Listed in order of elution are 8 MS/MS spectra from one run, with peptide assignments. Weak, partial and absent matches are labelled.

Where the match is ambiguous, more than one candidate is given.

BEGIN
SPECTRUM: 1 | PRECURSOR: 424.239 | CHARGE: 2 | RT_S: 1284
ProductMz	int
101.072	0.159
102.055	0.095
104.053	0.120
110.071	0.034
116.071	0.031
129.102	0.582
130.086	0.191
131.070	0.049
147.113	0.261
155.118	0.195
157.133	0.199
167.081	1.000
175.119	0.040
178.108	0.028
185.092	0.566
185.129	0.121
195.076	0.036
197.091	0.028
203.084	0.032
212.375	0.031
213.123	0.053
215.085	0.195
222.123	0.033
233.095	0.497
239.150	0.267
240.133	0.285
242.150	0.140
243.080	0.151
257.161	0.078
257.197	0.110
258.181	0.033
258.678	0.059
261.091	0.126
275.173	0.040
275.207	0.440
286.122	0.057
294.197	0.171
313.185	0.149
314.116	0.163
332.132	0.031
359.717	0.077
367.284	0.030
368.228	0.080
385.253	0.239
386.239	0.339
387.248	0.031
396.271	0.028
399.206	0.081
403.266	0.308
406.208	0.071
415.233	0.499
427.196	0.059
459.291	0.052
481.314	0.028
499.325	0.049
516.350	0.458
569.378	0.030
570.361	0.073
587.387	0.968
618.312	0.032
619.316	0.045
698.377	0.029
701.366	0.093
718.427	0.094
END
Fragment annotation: 147.113 -> y1 | 275.207 -> y2 | 403.266 -> y3 | 516.350 -> y4 | 258.678 -> y4(2+) | 587.387 -> y5 | 294.197 -> y5(2+) | 718.427 -> y6 | 359.717 -> y6(2+) | 261.091 -> b2 | 701.366 -> b6 | 129.102 -> y1-H2O | 130.086 -> y1-NH3 | 257.197 -> y2-H2O | 258.181 -> y2-NH3 | 385.253 -> y3-H2O | 386.239 -> y3-NH3 | 499.325 -> y4-NH3 | 570.361 -> y5-NH3 | 243.080 -> b2-H2O | 314.116 -> b3-H2O | 427.196 -> b4-H2O | 102.055 -> a1 | 233.095 -> a2 | 415.233 -> parent-H2O(2+) | 157.133 -> AL-CO internal | 185.129 -> AL internal | 203.084 -> MA internal | 242.150 -> LQ internal | 257.161 -> QK internal | 313.185 -> ALQ internal | 101.072 -> immonium Q | 104.053 -> immonium M
Putative IDs: {"EMALQKK": "99%"}
Monoisotopic mass: 846.4633 Da
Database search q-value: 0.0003
Protein: Transport and Golgi organization protein 1 homolog (MIA3, Q5JRA6)

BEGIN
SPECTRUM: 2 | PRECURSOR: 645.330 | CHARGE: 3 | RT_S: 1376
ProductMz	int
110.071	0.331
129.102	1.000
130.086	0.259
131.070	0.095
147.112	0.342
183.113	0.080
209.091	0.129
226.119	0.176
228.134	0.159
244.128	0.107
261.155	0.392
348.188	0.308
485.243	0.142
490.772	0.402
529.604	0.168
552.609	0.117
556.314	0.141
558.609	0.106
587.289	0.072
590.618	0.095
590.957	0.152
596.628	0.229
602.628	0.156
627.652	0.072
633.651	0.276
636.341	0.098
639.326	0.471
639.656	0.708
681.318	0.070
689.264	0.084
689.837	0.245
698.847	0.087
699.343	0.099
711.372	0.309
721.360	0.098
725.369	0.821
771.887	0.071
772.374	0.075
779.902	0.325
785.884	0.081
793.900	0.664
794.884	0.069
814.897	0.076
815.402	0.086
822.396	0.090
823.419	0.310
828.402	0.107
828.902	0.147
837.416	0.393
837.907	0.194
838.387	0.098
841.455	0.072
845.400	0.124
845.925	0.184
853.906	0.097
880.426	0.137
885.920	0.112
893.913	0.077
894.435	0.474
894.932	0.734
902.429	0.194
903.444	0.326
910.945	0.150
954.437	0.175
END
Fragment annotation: 147.112 -> y1 | 261.155 -> y2 | 348.188 -> y3 | 485.243 -> y4 | 954.437 -> y8 | 689.837 -> y13(2+) | 910.945 -> y17(2+) | 228.134 -> b2 | 556.314 -> b5 | 490.772 -> b10(2+) | 725.369 -> b14(2+) | 793.900 -> b15(2+) | 837.416 -> b16(2+) | 894.435 -> b17(2+) | 129.102 -> y1-H2O | 130.086 -> y1-NH3 | 244.128 -> y2-NH3 | 681.318 -> y13-NH3(2+) | 794.884 -> y15-NH3(2+) | 902.429 -> y17-NH3(2+) | 636.341 -> b6-NH3 | 828.402 -> b16-H2O(2+) | 828.902 -> b16-NH3(2+) | 885.920 -> b17-NH3(2+) | 639.326 -> parent-H2O(3+) | 639.656 -> parent-NH3(3+) | 110.071 -> immonium H | 894.932 -> b17(2+)+i
Putative IDs: {"INTARPGGGRPGWEHSNK": "90%"}
Monoisotopic mass: 1932.9667 Da
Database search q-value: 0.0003
Protein: E3 ubiquitin-protein ligase RBBP6 (RBBP6, Q7Z6E9)

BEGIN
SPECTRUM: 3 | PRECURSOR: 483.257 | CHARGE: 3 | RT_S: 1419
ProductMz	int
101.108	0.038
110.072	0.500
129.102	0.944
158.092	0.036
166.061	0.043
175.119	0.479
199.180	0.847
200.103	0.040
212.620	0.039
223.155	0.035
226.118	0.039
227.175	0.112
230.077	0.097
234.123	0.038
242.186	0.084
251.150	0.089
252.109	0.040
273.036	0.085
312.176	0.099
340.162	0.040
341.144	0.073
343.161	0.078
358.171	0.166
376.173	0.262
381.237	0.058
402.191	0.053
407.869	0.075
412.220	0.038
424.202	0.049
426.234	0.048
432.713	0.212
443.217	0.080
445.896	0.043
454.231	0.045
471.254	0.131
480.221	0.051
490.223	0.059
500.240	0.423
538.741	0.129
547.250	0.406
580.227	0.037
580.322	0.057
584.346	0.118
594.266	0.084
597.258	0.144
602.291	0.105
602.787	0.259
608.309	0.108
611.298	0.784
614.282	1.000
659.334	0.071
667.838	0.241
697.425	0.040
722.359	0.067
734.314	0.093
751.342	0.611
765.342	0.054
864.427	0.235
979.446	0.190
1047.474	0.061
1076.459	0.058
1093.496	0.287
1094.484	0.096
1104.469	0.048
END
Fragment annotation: 175.119 -> y1 | 312.176 -> y2 | 443.217 -> y3 | 500.240 -> y4 | 614.282 -> y5 | 751.342 -> y6 | 376.173 -> y6(2+) | 864.427 -> y7 | 432.713 -> y7(2+) | 979.446 -> y8 | 490.223 -> y8(2+) | 1093.496 -> y9 | 547.250 -> y9(2+) | 611.298 -> y10(2+) | 407.869 -> y10(3+) | 667.838 -> y11(2+) | 227.175 -> b2 | 584.346 -> b5 | 697.425 -> b6 | 158.092 -> y1-NH3 | 597.258 -> y5-NH3 | 734.314 -> y6-NH3 | 424.202 -> y7-NH3(2+) | 1076.459 -> y9-NH3 | 538.741 -> y9-NH3(2+) | 602.291 -> y10-H2O(2+) | 602.787 -> y10-NH3(2+) | 659.334 -> y11-NH3(2+) | 199.180 -> a2 | 223.155 -> LH-CO internal | 230.077 -> ND internal | 242.186 -> LK internal | 251.150 -> LH internal | 252.109 -> HN internal | 343.161 -> NDL internal | 358.171 -> KND internal | 471.254 -> LKND internal | 480.221 -> NDLH internal | 101.108 -> immonium K | 110.072 -> immonium H
Putative IDs: {"LLKNDLHNGMHR": "99%"}
Monoisotopic mass: 1446.7514 Da
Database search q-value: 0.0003
Protein: Stabilin-2 (STAB2, Q8WWQ8)

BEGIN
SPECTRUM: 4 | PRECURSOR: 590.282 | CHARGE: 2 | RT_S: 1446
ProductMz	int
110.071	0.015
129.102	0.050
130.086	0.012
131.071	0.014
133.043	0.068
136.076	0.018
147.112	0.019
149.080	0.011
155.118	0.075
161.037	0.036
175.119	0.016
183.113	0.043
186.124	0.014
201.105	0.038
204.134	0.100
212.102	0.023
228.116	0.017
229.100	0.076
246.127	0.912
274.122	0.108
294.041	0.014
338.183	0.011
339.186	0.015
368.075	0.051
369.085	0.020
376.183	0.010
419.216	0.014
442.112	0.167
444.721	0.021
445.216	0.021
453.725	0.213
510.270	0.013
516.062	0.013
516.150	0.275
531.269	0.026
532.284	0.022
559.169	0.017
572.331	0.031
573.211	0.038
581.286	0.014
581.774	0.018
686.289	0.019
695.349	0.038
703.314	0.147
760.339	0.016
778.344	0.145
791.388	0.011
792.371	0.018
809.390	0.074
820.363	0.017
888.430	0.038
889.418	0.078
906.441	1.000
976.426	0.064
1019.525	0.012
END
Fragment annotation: 147.112 -> y1 | 204.134 -> y2 | 376.183 -> y4 | 532.284 -> y5 | 695.349 -> y6 | 809.390 -> y7 | 906.441 -> y8 | 453.725 -> y8(2+) | 1019.525 -> y9 | 510.270 -> y9(2+) | 274.122 -> b2 | 976.426 -> b8 | 129.102 -> y1-H2O | 130.086 -> y1-NH3 | 186.124 -> y2-H2O | 791.388 -> y7-H2O | 792.371 -> y7-NH3 | 888.430 -> y8-H2O | 889.418 -> y8-NH3 | 444.721 -> y8-H2O(2+) | 445.216 -> y8-NH3(2+) | 133.043 -> a1 | 246.127 -> a2 | 581.774 -> parent-NH3(2+) | 212.102 -> PN internal | 531.269 -> PNYR internal | 703.314 -> PNYRGD internal | 136.076 -> immonium Y
Putative IDs: {"C[Carbamidomethyl]LPNYRGDGK": "99%"}
Monoisotopic mass: 1178.5502 Da
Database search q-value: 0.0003
Protein: Stabilin-2 (STAB2, Q8WWQ8)

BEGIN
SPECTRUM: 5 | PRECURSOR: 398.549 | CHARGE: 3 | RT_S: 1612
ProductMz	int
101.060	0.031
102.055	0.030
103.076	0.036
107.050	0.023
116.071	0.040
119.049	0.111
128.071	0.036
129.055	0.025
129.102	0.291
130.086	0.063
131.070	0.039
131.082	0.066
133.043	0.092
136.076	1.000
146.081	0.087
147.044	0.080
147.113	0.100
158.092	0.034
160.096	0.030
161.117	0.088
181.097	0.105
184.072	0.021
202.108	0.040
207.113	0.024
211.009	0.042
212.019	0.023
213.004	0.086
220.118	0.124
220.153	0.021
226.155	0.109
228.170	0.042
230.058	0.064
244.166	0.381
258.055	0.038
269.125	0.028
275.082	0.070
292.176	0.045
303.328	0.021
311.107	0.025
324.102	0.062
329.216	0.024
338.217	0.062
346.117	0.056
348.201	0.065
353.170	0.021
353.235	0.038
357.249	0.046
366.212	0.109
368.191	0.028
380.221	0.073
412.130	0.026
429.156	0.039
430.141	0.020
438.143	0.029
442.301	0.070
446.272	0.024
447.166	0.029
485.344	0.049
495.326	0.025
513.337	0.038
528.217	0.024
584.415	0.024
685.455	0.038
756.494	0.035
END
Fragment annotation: 147.113 -> y1 | 244.166 -> y2 | 357.249 -> y3 | 485.344 -> y4 | 584.415 -> y5 | 685.455 -> y6 | 756.494 -> y7 | 324.102 -> b2 | 438.143 -> b3 | 129.102 -> y1-H2O | 130.086 -> y1-NH3 | 226.155 -> y2-H2O | 329.216 -> TVK internal | 346.117 -> C[Carbamidomethyl]NA internal | 442.301 -> TVKI internal | 447.166 -> C[Carbamidomethyl]NAT internal | 133.043 -> immonium C(cam) | 136.076 -> immonium Y
Putative IDs: {"YC[Carbamidomethyl]NATVKIPK": "99%"}
Monoisotopic mass: 1192.6274 Da
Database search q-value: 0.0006
Protein: Stabilin-2 (STAB2, Q8WWQ8)

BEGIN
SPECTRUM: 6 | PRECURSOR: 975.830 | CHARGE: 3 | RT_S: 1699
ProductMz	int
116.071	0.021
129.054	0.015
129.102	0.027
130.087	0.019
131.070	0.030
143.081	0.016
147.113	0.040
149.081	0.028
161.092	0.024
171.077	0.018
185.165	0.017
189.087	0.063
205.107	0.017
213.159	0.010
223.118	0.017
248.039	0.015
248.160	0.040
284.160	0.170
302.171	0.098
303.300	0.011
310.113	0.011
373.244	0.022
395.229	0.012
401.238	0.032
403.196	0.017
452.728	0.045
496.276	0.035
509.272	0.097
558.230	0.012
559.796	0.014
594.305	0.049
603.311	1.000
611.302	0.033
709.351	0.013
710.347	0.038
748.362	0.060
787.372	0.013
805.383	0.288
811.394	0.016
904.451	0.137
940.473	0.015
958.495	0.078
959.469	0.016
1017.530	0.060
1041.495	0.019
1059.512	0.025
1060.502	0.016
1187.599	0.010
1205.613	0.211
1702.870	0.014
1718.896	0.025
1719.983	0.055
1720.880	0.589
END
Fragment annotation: 559.796 -> b10(2+) | 1205.613 -> b11 | 603.311 -> b11(2+) | 1720.880 -> b15 | 904.451 -> b16(2+) | 1187.599 -> b11-H2O | 594.305 -> b11-H2O(2+) | 1702.870 -> b15-H2O | 1041.495 -> b19-NH3(2+) | 161.092 -> TS-CO internal | 171.077 -> TS-H2O internal | 185.165 -> VL-CO internal | 189.087 -> TS internal | 213.159 -> VL internal | 284.160 -> ITS-H2O internal | 302.171 -> ITS internal | 401.238 -> ITSV internal
Putative IDs: {"M[Oxidation]ITSVLEKEASKMQQSGHPWSGPKPR": "45%", "MITSVLEKEASKM[Oxidation]QQSGHPWSGPKPR": "15%"}
The peaks do not settle the modification site.

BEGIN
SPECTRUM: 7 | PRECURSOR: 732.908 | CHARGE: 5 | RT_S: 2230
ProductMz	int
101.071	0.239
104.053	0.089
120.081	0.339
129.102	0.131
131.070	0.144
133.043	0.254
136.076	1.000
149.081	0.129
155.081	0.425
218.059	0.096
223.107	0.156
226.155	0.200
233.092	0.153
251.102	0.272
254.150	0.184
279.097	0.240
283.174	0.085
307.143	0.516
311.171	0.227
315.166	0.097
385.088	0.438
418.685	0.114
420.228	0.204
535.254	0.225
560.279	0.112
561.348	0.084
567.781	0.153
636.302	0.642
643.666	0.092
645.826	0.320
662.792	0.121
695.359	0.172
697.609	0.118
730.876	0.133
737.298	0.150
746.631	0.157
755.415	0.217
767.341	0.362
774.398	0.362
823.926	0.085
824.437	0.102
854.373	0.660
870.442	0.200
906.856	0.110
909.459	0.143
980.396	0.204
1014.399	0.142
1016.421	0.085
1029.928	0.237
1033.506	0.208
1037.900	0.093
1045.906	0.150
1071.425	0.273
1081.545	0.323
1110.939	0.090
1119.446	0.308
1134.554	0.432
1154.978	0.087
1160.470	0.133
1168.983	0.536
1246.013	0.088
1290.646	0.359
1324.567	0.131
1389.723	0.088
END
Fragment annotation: 307.143 -> y2 | 420.228 -> y3 | 535.254 -> y4 | 636.302 -> y5 | 767.341 -> y6 | 854.373 -> y7 | 1014.399 -> y8 | 1071.425 -> y9 | 1324.567 -> y12 | 662.792 -> y12(2+) | 279.097 -> b2 | 1045.906 -> b17(2+) | 697.609 -> b17(3+) | 1119.446 -> b18(2+) | 746.631 -> b18(3+) | 1168.983 -> b19(2+) | 1246.013 -> b21(2+) | 129.102 -> y1-H2O | 418.685 -> y7-H2O(2+) | 1160.470 -> b19-NH3(2+) | 251.102 -> a2 | 155.081 -> GP internal | 218.059 -> GC[Carbamidomethyl] internal | 254.150 -> VPG internal | 311.171 -> PGVG internal | 101.071 -> immonium Q | 104.053 -> immonium M | 120.081 -> immonium F | 133.043 -> immonium C(cam) | 136.076 -> immonium Y
Putative IDs: {"YDGPGQSHC[Carbamidomethyl]EC[Carbamidomethyl]KEHYQNFVPGVGC[Carbamidomethyl]SMTDIC[Carbamidomethyl]K": "90%"}
Monoisotopic mass: 3659.4996 Da
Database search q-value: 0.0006
Protein: Stabilin-2 (STAB2, Q8WWQ8)
Probably mixed in: YSQGNVSAVGVTYDGHTALTR, 3+, precursor 732.69. Ions: 755.415 -> y7 | 870.442 -> y8 | 1033.506 -> y9 | 1134.554 -> y10 | 1290.646 -> y12

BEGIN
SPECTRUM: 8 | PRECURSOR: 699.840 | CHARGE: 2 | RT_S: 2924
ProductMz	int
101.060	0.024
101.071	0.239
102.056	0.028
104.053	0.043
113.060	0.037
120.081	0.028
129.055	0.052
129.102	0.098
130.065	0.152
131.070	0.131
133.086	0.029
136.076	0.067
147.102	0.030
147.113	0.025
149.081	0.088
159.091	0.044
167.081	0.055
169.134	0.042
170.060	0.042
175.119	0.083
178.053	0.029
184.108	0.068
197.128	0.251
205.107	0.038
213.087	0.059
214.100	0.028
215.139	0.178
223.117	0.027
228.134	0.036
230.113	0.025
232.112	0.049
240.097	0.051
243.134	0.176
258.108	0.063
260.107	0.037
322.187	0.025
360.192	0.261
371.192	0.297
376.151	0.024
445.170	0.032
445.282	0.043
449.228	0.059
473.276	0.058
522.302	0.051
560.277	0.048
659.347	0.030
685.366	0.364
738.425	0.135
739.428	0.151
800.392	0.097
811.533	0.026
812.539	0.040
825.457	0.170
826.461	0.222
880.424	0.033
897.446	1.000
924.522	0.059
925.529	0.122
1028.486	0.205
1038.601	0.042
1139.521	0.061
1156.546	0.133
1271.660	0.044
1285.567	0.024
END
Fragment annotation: 175.119 -> y1 | 322.187 -> y2 | 522.302 -> y4 | 685.366 -> y5 | 800.392 -> y6 | 897.446 -> y7 | 449.228 -> y7(2+) | 1028.486 -> y8 | 1156.546 -> y9 | 243.134 -> b2 | 371.192 -> b3 | 880.424 -> y7-NH3 | 1139.521 -> y9-NH3 | 215.139 -> a2 | 213.087 -> PD internal | 230.113 -> EQ-CO internal | 232.112 -> QM-CO internal | 240.097 -> EQ-H2O internal | 258.108 -> EQ internal | 260.107 -> QM internal | 376.151 -> PDY internal | 101.071 -> immonium Q | 102.056 -> immonium E | 104.053 -> immonium M | 120.081 -> immonium F | 136.076 -> immonium Y
Putative IDs: {"LEQMPDYSIFR": "99%"}
Monoisotopic mass: 1397.6649 Da
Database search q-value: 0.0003
Protein: Stabilin-2 (STAB2, Q8WWQ8)

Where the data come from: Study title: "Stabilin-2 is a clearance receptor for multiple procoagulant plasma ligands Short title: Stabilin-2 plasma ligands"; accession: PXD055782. Organism(s): Homo sapiens. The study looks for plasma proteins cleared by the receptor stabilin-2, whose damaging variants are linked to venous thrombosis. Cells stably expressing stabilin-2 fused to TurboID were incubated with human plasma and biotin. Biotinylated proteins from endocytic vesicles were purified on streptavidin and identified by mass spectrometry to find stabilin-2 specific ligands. Recorded for this sample: material: cultured cells incubated with human plasma; treatment: human plasma and biotin (TurboID proximity labeling); extract: streptavidin pull-down of biotinylated proteins. Peptides were produced with trypsin as the protease. Data were collected with HCD fragmentation on Q Exactive.